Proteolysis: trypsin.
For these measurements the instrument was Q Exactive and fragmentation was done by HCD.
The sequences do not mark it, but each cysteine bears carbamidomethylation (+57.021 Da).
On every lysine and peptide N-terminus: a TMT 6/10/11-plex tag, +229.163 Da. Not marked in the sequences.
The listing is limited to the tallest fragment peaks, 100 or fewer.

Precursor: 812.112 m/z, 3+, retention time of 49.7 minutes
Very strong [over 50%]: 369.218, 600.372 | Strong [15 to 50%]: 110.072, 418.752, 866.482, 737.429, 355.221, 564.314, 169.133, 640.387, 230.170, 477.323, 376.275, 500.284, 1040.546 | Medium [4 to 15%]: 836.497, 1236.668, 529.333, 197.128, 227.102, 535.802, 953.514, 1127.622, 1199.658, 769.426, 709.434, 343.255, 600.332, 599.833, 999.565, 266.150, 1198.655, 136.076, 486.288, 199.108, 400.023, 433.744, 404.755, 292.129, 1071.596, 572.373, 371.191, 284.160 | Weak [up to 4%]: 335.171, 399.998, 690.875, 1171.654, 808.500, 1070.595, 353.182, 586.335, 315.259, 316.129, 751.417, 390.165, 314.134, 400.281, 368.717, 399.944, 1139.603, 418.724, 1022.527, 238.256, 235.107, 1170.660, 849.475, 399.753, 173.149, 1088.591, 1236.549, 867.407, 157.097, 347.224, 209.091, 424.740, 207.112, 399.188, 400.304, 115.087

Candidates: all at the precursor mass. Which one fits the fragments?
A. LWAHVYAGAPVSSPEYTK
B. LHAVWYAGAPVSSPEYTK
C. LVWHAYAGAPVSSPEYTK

The peptide is LWAHVYAGAPVSSPEYTK (A). Looking at matched b and y ions, we get 24 for A, 21 for B and 21 for C.

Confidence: firm, 99%
Fragment matches: 110.072 is Imm-H | 136.076 is Imm-Y | 169.133 is internal-PV-CO | 197.128 is internal-PV | 199.108 is internal-PE-CO | 207.112 is internal-YA-CO | 209.091 is internal-PE-H2O | 227.102 is internal-PE | 230.170 is tag ion | 235.107 is internal-YA | 266.150 is internal-PVS-H2O | 284.160 is internal-PVS | 292.129 is internal-YAG | 314.134 is internal-SPE | 315.259 is a1 | 343.255 is b1 | 369.218 is b4^2+ | 371.191 is internal-PVSS | 376.275 is y1 | 390.165 is internal-PEY | 418.752 is b5^2+ | 424.740 is y5-H2O^2+ | 433.744 is y5^2+ | 477.323 is y2 | 500.284 is b6^2+ | 529.333 is b2 | 535.802 is b7^2+ | 564.314 is b8^2+ | 572.373 is a3 | 599.833 is b9^2+ | 600.332 is b9^2+ 13C | 600.372 is b3 | 640.387 is y3 | 709.434 is a4 | 737.429 is b4 | 751.417 is y4-H2O | 769.426 is y4 | 808.500 is a5 | 836.497 is b5 | 866.482 is y5 | 953.514 is y6 | 999.565 is b6 | 1022.527 is y7-H2O | 1040.546 is y7 | 1070.595 is b7 | 1127.622 is b8 | 1170.660 is a9 | 1198.655 is b9 | 1199.658 is b9 13C | 1236.668 is y9